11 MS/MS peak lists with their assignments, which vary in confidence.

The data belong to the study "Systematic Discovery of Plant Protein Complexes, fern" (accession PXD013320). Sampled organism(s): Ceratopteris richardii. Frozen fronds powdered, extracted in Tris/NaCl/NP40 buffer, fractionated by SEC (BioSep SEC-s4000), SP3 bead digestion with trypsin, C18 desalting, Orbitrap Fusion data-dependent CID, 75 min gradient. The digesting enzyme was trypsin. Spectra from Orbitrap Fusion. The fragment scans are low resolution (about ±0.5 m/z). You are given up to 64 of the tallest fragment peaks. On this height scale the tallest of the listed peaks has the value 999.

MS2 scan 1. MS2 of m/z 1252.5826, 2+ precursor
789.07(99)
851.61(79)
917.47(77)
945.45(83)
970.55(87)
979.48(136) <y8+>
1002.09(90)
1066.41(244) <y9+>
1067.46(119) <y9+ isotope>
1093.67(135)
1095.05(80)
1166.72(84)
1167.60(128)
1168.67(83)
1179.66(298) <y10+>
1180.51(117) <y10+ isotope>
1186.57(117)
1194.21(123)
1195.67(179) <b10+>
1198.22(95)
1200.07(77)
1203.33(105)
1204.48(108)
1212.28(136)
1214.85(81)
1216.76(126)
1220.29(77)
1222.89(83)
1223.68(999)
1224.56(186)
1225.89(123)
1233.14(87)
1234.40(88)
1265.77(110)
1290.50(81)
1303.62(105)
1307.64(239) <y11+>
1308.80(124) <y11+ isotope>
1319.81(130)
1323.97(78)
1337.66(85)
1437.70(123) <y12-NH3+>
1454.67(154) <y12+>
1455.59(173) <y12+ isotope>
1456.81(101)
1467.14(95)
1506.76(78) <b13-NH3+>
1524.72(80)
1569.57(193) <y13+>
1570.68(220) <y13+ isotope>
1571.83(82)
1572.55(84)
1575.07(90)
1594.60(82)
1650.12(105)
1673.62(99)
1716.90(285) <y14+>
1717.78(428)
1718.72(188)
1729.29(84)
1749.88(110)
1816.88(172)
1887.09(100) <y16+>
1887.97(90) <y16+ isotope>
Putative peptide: LQENMAVFDFQLSEEDM(ox)QAIK at M+2 (0.55) or LQENMAVFDFQ(deam)LSEEDM(ox)QAIK at M+1 (0.30)
The extra dalton could be deamidation or an isotope peak.

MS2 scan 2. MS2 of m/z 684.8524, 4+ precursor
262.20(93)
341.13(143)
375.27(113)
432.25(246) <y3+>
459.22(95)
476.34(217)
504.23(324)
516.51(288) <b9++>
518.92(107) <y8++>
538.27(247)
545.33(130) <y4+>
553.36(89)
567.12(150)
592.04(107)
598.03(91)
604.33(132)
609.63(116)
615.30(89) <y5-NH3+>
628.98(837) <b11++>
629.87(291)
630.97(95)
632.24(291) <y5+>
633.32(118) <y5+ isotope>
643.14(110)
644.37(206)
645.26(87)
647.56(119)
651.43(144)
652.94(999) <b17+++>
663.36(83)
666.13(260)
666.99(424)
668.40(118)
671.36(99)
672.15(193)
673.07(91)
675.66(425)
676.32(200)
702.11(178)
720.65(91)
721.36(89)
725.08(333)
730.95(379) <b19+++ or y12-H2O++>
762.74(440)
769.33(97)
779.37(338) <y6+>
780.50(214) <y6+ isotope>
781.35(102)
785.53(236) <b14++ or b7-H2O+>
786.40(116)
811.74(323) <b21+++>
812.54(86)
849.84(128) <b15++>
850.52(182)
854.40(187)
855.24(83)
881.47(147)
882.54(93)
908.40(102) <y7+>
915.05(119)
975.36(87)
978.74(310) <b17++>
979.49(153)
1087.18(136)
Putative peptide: RPILVHSEVPQPSEEQEFSLEQR at M+2 (0.99)
Modifications: none | Backbone bonds with an ion: 9 of 22 | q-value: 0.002

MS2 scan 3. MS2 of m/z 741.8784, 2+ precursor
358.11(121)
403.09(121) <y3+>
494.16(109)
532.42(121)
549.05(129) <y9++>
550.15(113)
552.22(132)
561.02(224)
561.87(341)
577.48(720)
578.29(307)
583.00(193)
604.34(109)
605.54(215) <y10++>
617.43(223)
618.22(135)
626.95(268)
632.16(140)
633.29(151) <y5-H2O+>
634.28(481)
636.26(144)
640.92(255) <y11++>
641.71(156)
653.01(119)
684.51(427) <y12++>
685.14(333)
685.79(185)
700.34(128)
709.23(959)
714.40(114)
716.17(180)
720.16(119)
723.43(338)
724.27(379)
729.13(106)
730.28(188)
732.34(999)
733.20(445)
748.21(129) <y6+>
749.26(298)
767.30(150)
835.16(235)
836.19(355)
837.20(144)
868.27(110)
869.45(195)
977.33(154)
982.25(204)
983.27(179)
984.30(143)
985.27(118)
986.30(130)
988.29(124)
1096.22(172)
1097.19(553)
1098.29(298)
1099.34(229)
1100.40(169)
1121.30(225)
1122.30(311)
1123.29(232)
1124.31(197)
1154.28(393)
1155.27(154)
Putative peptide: LSALNM(ox)SPTFLDR at M+2 (0.99)
Modifications: oxidation on M6 | Backbone bonds with an ion: 6 of 12 | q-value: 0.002

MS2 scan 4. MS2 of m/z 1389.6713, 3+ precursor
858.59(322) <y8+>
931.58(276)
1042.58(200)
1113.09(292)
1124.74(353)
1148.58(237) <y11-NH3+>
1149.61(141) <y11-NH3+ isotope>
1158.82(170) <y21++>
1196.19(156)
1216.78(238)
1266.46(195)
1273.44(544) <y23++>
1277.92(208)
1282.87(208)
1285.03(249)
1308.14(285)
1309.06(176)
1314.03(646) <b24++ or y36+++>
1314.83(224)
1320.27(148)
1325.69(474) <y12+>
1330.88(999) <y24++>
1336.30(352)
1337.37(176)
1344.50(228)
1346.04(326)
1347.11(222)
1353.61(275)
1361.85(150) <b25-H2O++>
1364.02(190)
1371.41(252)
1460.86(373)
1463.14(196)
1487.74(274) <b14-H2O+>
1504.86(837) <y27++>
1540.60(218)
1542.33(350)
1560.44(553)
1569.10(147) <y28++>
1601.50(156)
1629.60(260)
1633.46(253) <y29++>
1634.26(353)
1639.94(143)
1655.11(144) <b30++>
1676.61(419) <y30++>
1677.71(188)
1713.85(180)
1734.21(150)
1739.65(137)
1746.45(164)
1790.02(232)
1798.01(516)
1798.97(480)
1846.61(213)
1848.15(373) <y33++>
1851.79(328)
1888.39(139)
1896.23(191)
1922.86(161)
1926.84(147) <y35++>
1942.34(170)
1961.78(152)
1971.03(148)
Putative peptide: IISGTVDQSEQSFLDDDQVN(deam)DGYVLTC(cam)VAHPTSDVVIK at M+1 (0.45) or IISGTVDQSEQSFLDDDQVNDGYVLTC(cam)VAHPTSDVVIK at M+2 (0.25) or IISGTVDQSEQSFLDDDQ(deam)VNDGYVLTC(cam)VAHPTSDVVIK at M+1 (0.15)
The extra dalton could be deamidation or an isotope peak.

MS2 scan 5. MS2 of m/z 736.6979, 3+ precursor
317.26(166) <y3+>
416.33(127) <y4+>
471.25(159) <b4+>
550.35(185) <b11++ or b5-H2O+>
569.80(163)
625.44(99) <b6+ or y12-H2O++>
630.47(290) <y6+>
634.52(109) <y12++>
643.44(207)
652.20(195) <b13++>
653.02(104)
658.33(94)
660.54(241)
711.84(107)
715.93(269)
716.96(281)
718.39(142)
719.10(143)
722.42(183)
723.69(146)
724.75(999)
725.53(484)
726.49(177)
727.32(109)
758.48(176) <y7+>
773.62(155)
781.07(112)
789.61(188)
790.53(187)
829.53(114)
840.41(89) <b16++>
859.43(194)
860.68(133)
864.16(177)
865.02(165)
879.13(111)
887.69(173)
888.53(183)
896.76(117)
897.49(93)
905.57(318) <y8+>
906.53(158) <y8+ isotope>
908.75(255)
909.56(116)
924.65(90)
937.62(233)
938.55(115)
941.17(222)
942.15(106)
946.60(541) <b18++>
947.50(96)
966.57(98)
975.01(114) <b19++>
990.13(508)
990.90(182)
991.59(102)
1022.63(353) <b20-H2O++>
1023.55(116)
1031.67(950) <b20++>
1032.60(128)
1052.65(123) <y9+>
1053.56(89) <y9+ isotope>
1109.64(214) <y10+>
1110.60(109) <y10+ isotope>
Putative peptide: HADFPGSNN(deam)GTGFFQTIVGLK (0.85) or HADFPGSN(deam)NGTGFFQTIVGLK (0.10)
Same sequence; the site is what is uncertain.
Modifications: deamidation on N9 | Backbone bonds with an ion: 12 of 20

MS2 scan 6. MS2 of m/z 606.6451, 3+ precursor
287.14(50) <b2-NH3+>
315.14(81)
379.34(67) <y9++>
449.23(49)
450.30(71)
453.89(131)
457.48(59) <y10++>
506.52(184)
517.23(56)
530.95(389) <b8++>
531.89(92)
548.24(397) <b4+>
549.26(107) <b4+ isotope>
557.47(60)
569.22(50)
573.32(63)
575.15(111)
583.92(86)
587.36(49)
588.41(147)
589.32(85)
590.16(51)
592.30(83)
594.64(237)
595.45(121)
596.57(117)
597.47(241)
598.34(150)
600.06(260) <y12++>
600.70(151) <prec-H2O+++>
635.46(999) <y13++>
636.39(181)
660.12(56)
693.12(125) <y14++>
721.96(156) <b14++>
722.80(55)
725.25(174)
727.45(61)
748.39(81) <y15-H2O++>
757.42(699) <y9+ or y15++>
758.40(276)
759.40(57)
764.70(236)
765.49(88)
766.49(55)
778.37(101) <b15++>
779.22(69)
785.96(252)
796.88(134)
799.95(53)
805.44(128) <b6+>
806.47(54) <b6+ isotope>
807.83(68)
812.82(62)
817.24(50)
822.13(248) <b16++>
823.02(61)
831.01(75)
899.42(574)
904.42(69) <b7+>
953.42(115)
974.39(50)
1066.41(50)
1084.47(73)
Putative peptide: FREDAWVRPGGGGGISR at M+1 (0.99)
Modifications: none | Backbone bonds with an ion: 9 of 16 | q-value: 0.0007

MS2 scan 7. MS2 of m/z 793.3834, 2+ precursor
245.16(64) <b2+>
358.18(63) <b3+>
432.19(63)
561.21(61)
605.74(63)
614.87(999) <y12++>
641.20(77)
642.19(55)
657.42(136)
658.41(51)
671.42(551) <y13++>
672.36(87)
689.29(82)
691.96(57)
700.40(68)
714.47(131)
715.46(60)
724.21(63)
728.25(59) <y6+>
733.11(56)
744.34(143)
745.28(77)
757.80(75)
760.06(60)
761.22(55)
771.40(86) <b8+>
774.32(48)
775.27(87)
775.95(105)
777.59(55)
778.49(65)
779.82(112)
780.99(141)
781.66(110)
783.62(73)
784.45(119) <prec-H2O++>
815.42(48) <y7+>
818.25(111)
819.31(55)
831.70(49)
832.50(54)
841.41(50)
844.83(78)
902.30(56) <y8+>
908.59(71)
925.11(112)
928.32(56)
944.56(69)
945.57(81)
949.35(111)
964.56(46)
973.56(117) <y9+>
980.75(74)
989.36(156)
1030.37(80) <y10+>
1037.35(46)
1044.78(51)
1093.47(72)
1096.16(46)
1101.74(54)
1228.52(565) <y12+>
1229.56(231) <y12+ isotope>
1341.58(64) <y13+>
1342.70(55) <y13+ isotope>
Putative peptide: MILPTGASSFSEAM(ox)K (0.98)
Modifications: oxidation on M14 | Backbone bonds with an ion: 7 of 14 | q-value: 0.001

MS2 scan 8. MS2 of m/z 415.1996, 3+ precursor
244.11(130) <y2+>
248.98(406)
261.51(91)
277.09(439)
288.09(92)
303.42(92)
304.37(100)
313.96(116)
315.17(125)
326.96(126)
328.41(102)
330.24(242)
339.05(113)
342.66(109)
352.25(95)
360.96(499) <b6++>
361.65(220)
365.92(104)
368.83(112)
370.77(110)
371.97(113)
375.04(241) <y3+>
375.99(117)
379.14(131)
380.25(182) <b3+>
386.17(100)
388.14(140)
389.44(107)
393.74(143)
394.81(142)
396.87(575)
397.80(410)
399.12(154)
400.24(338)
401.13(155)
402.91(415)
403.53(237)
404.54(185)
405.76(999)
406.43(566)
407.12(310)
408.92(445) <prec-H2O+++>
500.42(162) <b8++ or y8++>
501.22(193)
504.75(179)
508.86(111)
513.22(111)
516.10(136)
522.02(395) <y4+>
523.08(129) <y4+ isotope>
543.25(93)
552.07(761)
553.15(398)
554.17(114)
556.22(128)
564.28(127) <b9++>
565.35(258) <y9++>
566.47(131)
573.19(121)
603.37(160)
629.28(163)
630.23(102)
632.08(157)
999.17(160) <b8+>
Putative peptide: LEHEPDFMKP at M+1 (0.99)
Modifications: none | Backbone bonds with an ion: 6 of 9 | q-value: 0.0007

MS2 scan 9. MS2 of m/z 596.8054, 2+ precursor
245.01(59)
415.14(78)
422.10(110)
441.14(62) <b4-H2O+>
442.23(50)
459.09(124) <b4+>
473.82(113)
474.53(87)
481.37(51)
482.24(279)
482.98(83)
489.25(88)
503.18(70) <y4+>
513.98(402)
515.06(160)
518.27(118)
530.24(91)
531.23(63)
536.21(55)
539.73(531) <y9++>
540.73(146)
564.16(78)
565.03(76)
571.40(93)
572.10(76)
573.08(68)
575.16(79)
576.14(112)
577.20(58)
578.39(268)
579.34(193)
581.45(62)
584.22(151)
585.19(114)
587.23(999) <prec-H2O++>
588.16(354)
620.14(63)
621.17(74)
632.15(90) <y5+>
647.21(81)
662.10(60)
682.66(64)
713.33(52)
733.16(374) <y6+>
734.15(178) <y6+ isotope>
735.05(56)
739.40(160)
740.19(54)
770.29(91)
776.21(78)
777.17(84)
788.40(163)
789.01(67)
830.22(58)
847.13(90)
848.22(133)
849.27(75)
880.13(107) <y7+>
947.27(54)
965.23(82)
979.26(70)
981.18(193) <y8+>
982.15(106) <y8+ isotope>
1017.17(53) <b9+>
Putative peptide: LPTFTEEQAR at M+1 (0.99)
Modifications: none | Backbone bonds with an ion: 7 of 9 | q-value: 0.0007

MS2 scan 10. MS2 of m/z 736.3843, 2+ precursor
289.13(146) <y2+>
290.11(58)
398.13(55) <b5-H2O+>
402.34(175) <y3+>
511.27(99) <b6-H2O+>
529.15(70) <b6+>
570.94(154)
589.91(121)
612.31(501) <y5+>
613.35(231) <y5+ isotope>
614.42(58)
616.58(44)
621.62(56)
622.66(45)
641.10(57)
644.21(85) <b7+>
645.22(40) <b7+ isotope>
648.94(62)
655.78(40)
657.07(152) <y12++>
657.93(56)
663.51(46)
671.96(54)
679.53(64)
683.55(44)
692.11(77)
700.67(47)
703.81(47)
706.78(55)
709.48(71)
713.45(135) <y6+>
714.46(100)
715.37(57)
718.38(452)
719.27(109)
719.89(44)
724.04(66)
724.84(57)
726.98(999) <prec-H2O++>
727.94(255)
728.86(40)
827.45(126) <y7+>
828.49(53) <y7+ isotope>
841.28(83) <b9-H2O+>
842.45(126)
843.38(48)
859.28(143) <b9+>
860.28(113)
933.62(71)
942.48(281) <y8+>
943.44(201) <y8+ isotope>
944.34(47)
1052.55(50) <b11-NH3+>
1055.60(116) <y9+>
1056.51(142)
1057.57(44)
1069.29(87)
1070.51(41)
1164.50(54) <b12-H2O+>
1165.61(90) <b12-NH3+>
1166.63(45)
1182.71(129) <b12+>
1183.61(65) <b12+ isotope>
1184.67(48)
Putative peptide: ASAGELDNTPIINR at M+1 (0.99)
Modifications: none | Backbone bonds with an ion: 8 of 13 | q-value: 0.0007

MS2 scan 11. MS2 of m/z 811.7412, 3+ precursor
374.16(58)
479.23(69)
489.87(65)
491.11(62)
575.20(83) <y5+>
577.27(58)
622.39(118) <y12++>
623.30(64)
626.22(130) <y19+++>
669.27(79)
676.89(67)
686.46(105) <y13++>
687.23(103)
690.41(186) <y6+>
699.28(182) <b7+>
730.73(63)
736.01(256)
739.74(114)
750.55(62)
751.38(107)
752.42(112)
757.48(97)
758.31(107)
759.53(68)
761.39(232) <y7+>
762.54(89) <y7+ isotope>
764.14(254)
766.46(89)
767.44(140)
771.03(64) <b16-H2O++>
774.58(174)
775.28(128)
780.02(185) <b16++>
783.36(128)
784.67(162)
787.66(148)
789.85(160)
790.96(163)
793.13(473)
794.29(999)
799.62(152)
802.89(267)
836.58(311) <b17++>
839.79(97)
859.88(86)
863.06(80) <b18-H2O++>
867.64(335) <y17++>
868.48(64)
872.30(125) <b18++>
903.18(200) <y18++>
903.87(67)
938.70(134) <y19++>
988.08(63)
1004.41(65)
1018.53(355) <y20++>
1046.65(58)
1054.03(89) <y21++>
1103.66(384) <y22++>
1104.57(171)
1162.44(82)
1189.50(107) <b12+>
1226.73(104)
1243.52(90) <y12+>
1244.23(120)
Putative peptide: IIVAC(cam)AAGGTM(ox)KPSANLADGQQSR at M+1 (0.99)
Modifications: carbamidomethylation on C5 and oxidation on M11 | Backbone bonds with an ion: 12 of 23 | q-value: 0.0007